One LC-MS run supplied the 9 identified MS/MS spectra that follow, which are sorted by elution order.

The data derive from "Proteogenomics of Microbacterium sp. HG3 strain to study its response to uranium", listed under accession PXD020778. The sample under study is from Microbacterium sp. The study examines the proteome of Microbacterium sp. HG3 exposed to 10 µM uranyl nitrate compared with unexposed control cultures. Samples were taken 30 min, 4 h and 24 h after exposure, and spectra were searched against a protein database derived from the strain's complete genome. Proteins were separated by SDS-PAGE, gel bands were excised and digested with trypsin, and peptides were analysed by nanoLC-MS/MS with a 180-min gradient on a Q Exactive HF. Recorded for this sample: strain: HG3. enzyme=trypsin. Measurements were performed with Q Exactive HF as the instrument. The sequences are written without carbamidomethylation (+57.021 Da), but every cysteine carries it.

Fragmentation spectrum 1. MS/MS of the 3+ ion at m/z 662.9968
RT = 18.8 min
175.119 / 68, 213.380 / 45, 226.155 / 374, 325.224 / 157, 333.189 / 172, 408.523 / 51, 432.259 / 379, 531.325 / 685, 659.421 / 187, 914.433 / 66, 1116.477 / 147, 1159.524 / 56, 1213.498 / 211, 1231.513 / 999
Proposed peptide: EGEIVRDDSDDPKVVGTR (good)
Modified residues: none
Mass error: +1.6 ppm
Bonds covered: 8 of 17
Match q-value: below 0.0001
Matched peaks:
1231.513 b11
531.325 y5
432.259 y4
226.155 internal PK
1213.498 b11-H2O
659.421 y6
333.189 y3
325.224 internal PKV
1116.477 b10
175.119 y1
914.433 b8

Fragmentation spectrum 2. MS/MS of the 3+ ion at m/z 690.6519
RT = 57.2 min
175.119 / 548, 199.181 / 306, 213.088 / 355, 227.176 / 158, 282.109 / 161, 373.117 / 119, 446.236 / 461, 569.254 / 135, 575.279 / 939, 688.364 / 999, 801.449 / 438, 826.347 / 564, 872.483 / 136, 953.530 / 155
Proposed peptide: GCTHLADAPDCALIEAAER (good)
Modified residues: only the fixed ones
Mass error: +1.6 ppm
Bonds covered: 8 of 18
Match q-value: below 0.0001
Matched peaks:
688.364 y6
575.279 y5
826.347 b8
175.119 y1
446.236 y4
801.449 y7
213.088 internal PD
199.181 internal LI-CO
227.176 internal LI
872.483 y8
569.254 b5
373.117 internal PDC

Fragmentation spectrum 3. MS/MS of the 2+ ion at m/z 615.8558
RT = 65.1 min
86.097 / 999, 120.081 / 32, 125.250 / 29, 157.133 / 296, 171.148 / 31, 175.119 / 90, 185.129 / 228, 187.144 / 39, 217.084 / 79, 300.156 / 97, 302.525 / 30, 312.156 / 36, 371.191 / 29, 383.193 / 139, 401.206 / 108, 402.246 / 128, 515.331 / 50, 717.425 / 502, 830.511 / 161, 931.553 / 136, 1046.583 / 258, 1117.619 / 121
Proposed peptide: IADTITTLGLGR (firm)
Modified residues: none
Mass error: -0.7 ppm
Bonds covered: 8 of 11
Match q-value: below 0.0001
Matched peaks:
86.097 imm L/I
717.425 y7
157.133 a2
1046.583 y10
185.129 b2
830.511 y8
383.193 b4-H2O
931.553 y9
402.246 y4
1117.619 y11
401.206 b4
300.156 b3
175.119 y1
217.084 internal DT
515.331 y5

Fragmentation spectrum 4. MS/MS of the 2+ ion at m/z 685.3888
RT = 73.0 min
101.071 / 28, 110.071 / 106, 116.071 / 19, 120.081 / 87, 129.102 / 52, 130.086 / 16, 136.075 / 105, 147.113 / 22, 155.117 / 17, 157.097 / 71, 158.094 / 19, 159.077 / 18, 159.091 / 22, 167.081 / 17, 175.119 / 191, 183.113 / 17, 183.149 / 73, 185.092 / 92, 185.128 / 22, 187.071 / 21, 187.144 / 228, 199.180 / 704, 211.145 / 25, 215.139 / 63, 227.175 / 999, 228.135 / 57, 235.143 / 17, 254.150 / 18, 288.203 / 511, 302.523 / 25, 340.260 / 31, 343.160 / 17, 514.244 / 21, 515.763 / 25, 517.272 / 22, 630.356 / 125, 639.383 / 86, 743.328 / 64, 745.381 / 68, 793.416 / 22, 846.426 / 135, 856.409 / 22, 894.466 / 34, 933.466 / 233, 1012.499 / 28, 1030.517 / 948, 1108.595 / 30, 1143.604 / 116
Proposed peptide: ILLPSTDLNDIR (firm)
Modified residues: none
Mass error: +1.3 ppm
Bonds covered: 9 of 11
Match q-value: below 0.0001
Matched peaks:
227.175 b2
1030.517 y9
199.180 a2
288.203 y2
933.466 y8
175.119 y1
846.426 y7
630.356 y5
1143.604 y10
185.092 internal PS
183.149 internal LP-CO
157.097 internal PS-CO
745.381 y6
228.135 internal LN
340.260 b3
1012.499 y9-H2O
515.763 y9²⁺
211.145 internal LP
517.272 y4
158.094 y1-NH3
167.081 internal PS-H2O
343.160 internal DLN

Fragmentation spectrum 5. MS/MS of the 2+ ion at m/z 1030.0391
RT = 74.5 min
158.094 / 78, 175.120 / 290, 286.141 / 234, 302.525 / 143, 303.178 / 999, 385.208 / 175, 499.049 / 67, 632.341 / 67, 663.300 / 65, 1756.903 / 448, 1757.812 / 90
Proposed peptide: DGLVIVSEDRTLELTDAGR (good)
Modified residues: none
Mass error: +2.1 ppm
Bonds covered: 5 of 18
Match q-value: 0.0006
Matched peaks:
303.178 y3
1756.903 b16
175.120 y1
286.141 b3
385.208 b4
158.094 y1-NH3
632.341 y6

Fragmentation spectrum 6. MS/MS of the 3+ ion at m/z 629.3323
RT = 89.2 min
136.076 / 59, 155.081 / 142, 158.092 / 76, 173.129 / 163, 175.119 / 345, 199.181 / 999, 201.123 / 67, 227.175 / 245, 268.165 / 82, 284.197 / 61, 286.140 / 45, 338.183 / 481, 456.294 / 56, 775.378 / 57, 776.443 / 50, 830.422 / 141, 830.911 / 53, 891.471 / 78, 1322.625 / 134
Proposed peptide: LLGVEAFRDFATVEYR (good)
Modified residues: none
Mass error: +0.9 ppm
Bonds covered: 4 of 15
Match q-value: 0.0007
Matched peaks:
199.181 a2
338.183 y2
175.119 y1
227.175 b2
173.129 internal TV-CO
830.422 y14²⁺
158.092 y1-NH3
201.123 internal TV
284.197 b3
136.076 imm Y
286.140 internal GVE

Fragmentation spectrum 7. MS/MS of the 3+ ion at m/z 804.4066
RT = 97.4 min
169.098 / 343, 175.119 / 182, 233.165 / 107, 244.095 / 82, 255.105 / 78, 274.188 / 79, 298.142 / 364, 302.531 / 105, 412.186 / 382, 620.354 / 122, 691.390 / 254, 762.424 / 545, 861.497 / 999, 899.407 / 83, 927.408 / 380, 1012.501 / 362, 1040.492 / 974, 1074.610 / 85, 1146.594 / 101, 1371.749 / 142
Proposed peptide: FREMEYAIPAENVVAAFQAVR (good)
Modified residues: none
Mass error: -5.1 ppm
Bonds covered: 9 of 20
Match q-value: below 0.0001
Matched peaks:
861.497 y8
1040.492 b8
762.424 y7
412.186 internal PAEN
927.408 b7
298.142 internal PAE
1012.501 a8
169.098 internal PA
691.390 y6
175.119 y1
1371.749 y13
620.354 y5
1074.610 y10
899.407 a7
244.095 internal EN
274.188 y2

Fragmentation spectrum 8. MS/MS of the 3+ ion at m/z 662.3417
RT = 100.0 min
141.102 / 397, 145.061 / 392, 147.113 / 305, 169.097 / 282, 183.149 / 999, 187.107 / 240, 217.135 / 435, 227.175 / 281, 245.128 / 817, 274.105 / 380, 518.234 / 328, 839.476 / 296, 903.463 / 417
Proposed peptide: SGEPFPAPISVGYM[+15.9949]YILK (good)
Modified residues: oxidation on M14
Mass error: +0.8 ppm
Bonds covered: 5 of 17
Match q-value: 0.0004
Matched peaks:
903.463 y7
145.061 b2
274.105 b3
518.234 b5
147.113 y1

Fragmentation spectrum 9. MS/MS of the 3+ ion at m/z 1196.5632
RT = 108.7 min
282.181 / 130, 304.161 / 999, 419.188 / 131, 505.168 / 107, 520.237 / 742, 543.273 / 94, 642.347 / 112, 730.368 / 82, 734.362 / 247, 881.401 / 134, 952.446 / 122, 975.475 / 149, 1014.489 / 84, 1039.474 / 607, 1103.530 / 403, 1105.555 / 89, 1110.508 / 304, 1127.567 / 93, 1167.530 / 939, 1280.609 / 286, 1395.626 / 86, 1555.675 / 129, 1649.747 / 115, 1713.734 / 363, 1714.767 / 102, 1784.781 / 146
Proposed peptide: LSVQDVGFDALQSGTTLAAGTCDIGASAM[+15.9949]TITDER (good)
Modified residues: oxidation on M29
Mass error: -2.5 ppm
Bonds covered: 16 of 34
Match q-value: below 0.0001
Matched peaks:
304.161 y2
1167.530 y11
520.237 y4
1039.474 y9
1103.530 y11-CH4SO
1713.734 y16
1110.508 y10
1280.609 y12
734.362 y6
975.475 y9-CH4SO
1784.781 y17
881.401 y7
419.188 y3
282.181 b3-H2O
1555.675 y14
952.446 y8
1649.747 y16-CH4SO
642.347 b6
543.273 b5
1127.567 b11-H2O
1395.626 y13
1014.489 b10-H2O